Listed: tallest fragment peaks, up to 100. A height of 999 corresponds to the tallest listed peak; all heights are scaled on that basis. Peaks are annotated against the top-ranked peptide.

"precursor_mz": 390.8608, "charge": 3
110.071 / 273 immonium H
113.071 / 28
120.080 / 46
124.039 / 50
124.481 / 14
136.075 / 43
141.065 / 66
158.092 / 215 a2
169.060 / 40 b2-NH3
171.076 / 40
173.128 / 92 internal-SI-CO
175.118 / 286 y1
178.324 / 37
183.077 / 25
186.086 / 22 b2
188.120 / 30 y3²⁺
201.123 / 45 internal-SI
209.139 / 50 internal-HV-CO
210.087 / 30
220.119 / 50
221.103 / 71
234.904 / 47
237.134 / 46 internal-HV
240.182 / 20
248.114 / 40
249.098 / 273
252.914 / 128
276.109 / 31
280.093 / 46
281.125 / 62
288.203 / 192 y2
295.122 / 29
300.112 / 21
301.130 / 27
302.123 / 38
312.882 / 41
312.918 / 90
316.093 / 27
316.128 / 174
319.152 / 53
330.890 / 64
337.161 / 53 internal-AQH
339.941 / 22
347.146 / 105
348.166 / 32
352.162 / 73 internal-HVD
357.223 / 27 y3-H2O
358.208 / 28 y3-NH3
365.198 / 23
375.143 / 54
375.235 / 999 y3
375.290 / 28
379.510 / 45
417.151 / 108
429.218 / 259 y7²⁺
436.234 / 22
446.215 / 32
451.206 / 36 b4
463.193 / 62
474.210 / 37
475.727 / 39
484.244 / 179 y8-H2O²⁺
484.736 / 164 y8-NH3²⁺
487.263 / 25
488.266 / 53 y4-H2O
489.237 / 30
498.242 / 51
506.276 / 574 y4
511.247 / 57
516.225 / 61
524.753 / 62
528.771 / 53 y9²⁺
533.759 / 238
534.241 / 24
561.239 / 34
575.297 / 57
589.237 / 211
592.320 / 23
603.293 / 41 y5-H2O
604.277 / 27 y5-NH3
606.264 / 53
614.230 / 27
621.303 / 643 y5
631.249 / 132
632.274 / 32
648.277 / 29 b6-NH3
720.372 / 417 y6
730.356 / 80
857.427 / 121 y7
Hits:
* NAQHVDMSIR, 99%
Mods: none | Chemical formula: C47H79N17O16S | Calculated mass: 1169.5611 Da | Observed mass: 1169.561 Da | Stretches of unproven order: none

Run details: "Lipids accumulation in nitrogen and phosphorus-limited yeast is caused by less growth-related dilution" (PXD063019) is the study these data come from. The study covers Yarrowia lipolytica and Rhodotorula toruloides. Digestion of the proteins employed trypsin. Precursor fragmentation: HCD.